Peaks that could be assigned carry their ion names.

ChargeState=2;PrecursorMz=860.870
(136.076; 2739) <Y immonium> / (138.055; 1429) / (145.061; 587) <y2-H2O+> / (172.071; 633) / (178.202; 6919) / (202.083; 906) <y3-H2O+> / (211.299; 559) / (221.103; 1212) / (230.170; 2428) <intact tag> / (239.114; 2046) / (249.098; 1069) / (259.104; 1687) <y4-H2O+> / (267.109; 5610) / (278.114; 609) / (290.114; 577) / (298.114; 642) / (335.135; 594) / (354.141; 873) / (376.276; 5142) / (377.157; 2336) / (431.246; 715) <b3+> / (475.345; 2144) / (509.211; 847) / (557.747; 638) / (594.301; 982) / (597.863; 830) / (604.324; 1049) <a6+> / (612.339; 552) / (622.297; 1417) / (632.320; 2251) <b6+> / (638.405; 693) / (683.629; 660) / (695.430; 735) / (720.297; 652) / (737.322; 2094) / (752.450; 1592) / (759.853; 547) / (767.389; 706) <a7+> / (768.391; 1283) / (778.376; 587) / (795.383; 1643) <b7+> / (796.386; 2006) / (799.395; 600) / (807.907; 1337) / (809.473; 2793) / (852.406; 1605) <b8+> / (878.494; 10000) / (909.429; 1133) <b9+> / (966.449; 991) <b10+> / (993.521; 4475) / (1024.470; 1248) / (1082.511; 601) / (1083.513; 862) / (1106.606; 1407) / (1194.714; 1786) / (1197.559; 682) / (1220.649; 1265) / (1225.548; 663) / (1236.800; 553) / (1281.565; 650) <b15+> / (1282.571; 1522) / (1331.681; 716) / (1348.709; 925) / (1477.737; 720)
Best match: (+229.16)-GGSGGSYGGGGSGGGYGGGS
Match confidence: 85%
Alternative assignments: none of these [15%]
Modified residues: a TMT 6/10/11-plex tag on the N-terminus
Theoretical neutral mass: 1719.7288 Da
Share of listed intensity explained: 19%
Cleavages seen: 7 of 19
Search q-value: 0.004
Protein match: Keratin, type I cytoskeletal 9 (KRT9, P35527)
Measured neutral mass: 1719.725 Da
Specificity: one end was not made by the enzyme
Residues the ladder does not order: G1-S3, G4-S6, G11-G15, Y16-S20

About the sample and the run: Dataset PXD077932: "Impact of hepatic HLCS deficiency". The specimen is from Mus musculus. Conditions of this sample: run type: fraction series; material: liver; genotype: Hlcs floxed; time: 24 h fasted; tmt mix: eGFP-injected control and iCre-injected Hlcs liver knockout; fraction: 3. Proteolysis: trypsin. Mass spectrometer Orbitrap Fusion Lumos, fragmentation HCD.